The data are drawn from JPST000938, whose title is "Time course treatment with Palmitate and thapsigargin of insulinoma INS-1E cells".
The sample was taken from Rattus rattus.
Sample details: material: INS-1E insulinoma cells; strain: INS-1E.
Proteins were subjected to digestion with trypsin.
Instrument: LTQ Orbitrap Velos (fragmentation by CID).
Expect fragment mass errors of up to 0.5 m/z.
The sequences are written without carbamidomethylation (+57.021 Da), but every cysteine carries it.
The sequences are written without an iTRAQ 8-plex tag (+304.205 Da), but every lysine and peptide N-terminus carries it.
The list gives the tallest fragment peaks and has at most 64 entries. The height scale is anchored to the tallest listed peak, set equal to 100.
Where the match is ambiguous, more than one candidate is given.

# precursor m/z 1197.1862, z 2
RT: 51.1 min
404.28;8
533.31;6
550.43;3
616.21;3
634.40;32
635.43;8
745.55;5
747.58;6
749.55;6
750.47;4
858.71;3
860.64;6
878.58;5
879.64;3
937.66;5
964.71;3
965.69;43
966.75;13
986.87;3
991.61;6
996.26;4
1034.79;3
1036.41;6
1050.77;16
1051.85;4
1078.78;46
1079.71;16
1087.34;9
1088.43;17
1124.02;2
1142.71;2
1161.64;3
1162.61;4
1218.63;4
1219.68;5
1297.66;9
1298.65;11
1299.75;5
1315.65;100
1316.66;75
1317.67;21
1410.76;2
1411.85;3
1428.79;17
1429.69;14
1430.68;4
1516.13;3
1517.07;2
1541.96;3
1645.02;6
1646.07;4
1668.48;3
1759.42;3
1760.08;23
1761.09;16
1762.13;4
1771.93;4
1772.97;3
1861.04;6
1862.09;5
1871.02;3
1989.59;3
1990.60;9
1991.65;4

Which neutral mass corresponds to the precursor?
By the relation M = (m/z − 1.00728) × 2, M is 2392.358 Da.

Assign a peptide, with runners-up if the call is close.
{"VEKIPGGIIEDSCVLR": "99%"}

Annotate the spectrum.
mz,ion
404.28,b1
533.31,b2
634.40,y5
635.43,y5 iso1
878.58,y7
879.64,y7 iso1
937.66,a3
965.69,b3
966.75,b3 iso1
991.61,y8
1050.77,a4
1078.78,b4
1079.71,b4 iso1
1161.64,y10
1218.63,y11
1297.66,y12-H2O
1298.65,y12-NH3
1299.75,y12-NH3 iso1
1315.65,y12
1316.66,y12 iso1
1410.76,y13-H2O
1411.85,y13-NH3
1428.79,y13
1429.69,y13 iso1
1516.13,b9
1517.07,b9 iso1
1645.02,b10
1646.07,b10 iso1
1760.08,b11
1761.09,b11 iso1
1861.04,y14
1862.09,y14 iso1

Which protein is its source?
T-complex protein 1 subunit gamma (Cct3, Q6P502, Rattus norvegicus), residues 201 to 216.

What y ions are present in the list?
y5, y7, y8, y10, y11, y12, y13 and y14.

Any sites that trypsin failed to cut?
1, C-terminal to K3.